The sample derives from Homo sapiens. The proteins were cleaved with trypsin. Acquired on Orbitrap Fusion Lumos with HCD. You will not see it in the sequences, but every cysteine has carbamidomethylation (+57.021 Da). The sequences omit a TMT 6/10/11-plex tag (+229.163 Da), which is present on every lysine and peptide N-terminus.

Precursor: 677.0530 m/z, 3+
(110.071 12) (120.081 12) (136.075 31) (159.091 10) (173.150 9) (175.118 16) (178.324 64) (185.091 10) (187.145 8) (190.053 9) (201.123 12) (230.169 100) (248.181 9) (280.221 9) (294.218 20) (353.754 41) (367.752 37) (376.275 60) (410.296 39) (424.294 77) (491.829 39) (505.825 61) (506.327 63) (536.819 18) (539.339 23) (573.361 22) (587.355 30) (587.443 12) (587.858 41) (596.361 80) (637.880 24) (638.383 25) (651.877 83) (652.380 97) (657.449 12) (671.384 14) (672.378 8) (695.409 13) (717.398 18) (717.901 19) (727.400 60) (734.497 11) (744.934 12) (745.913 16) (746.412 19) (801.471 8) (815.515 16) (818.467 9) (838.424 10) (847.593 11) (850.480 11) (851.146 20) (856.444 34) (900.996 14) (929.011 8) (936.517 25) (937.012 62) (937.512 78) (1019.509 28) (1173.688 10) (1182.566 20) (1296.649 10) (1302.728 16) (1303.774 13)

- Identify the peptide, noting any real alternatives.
  KFLYYEMGYK - 99%

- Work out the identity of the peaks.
  y1: 376.275
y2: 539.339
y3: 596.361
y4: 727.400
y5: 856.444
y6: 1019.509
y7: 1182.566
b1^2: 294.218
b2: 734.497
b2^2: 367.752
b3^2: 424.294
b4^2: 505.825
b5^2: 587.355
b6^2: 651.877
b7^2: 717.398
b8^2: 745.913
y5-H2O: 838.424
immonium F: 120.081
immonium Y: 136.075
whole tag: 230.169
b4^2+i: 506.327
b5^2+i: 587.858
b6^2+i: 652.380
b7^2+i: 717.901
b8^2+i: 746.412

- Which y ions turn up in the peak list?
  y1, y2, y3, y4, y5, y6 and y7.

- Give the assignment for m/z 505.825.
  The peak at m/z 505.825 is the ion b4^2, which here means the first 4 residues (KFLY), charge 2+.

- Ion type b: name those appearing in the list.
  b1, b2, b3, b4, b5, b6, b7 and b8.

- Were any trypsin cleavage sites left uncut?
  Missed sites: 1, after K1.